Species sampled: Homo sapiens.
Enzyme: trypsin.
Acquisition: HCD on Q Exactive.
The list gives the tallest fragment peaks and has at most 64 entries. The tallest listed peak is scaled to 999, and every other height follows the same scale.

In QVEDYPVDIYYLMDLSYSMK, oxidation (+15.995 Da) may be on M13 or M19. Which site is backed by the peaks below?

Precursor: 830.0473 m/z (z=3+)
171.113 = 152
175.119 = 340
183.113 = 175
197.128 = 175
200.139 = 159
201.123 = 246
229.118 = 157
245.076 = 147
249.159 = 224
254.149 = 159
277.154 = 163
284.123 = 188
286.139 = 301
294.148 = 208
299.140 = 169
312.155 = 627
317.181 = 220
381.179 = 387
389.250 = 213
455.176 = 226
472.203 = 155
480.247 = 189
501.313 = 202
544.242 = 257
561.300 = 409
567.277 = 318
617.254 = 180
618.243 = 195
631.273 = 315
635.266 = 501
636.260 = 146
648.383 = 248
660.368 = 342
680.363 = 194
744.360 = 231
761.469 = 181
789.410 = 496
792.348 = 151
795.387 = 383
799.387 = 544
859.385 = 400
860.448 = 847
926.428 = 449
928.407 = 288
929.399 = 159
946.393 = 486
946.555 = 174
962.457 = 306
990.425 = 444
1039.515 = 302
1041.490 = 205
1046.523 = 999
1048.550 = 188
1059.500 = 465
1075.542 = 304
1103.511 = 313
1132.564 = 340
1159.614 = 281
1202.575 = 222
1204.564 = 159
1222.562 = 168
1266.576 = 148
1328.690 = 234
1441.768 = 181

M19 bears the modification, and the peptide is QVEDYPVDIYYLMDLSYSM(+15.99)K. Evidence: y3 at 381.179, y5 at 631.273 and y7 at 859.385. Fits M19. Does not fit M13.

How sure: firm
Fragment annotation: y2 at 294.148 | y3 at 381.179 | y4 at 544.242 | y5 at 631.273 | y6 at 744.360 | y7 at 859.385 | y8 at 990.425 | y9 at 1103.511 | y10 at 1266.576 | b4 at 472.203 | b5 at 635.266 | b9 at 1059.500 | b10 at 1222.562 | y3-CH4SO at 317.181 | y4-CH4SO at 480.247 | y5-CH4SO at 567.277 | y6-CH4SO at 680.363 | y7-CH4SO at 795.387 | y8-CH4SO at 926.428 | y9-CH4SO at 1039.515 | y10-CH4SO at 1202.575 | b4-NH3 at 455.176 | b5-H2O at 617.254 | b5-NH3 at 618.243 | b8-H2O at 928.407 | b9-H2O at 1041.490 | a2 at 200.139 | internal PVD at 312.155
Likely also present: GPEEEHLGILGPVIWAEVGDTIR, charge 3, m/z 829.77; its peaks: y1 at 175.119 | b3 at 284.123 | y3 at 389.250 | y5 at 561.300 | y6 at 660.368 | y7 at 789.410 | b7 at 792.348 | y8 at 860.448 | b9 at 962.457 | y9 at 1046.523 | b10 at 1075.542 | b11 at 1132.564 | y10 at 1159.614 | b13 at 1328.690 | b14 at 1441.768